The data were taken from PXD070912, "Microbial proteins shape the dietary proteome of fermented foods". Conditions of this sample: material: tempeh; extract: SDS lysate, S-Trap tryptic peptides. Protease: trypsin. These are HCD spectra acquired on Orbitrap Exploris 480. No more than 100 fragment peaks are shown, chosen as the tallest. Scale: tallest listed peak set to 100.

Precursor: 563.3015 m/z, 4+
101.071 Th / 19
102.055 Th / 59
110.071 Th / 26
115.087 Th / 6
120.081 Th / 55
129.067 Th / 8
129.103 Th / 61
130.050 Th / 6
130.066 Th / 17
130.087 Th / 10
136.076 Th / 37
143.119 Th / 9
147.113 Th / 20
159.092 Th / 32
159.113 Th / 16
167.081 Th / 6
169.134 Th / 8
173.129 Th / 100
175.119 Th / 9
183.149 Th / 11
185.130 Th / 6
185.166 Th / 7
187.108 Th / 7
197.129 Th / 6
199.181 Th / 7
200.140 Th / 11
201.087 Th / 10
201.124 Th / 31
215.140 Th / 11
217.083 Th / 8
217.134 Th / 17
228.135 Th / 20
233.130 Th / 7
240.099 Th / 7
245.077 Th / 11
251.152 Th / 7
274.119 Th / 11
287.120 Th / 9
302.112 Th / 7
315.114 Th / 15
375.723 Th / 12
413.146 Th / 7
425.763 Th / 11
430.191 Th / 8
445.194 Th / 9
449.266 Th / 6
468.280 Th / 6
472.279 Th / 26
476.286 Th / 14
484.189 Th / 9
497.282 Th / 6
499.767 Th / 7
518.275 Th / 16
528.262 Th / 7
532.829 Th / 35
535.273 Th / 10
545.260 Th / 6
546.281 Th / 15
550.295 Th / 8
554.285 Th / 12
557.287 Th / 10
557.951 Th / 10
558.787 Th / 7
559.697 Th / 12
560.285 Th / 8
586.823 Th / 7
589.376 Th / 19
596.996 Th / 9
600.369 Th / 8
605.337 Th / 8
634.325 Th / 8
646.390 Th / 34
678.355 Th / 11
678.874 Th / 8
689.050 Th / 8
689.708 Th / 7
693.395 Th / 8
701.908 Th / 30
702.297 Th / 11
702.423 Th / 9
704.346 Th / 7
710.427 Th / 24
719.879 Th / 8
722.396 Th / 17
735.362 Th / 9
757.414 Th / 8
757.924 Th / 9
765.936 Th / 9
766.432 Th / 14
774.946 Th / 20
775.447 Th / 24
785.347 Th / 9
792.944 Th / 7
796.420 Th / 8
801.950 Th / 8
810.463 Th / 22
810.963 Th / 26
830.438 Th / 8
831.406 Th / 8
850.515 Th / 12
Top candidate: SLEDWAEQNILTHLKPVEK
Reliability: confident, 99%
Modifications: none | Calculated monoisotopic mass: 2249.1692 Da | Mass error: +3.4 ppm | Observed mass: 2249.177 Da
Peak identities:
- 101.071: imm Q
- 102.055: imm E
- 110.071: imm H
- 129.103: y1-18
- 130.066: y2-17^2
- 130.087: y1-17
- 147.113: y1
- 159.092: imm W
- 173.129: a2
- 201.124: b2
- 425.763: y7^2
- 445.194: b4
- 472.279: y4
- 476.286: y8^2
- 532.829: y9^2
- 589.376: y10^2
- 600.369: y5
- 646.390: y11^2
- 701.908: y12-17^2
- 710.427: y12^2
- 765.936: y13-18^2
- 766.432: y13-17^2
- 774.946: y13^2
- 775.447: y13^2 M+1
- 801.950: y14-17^2
- 810.463: y14^2
- 810.963: y14^2 M+1
- 850.515: y7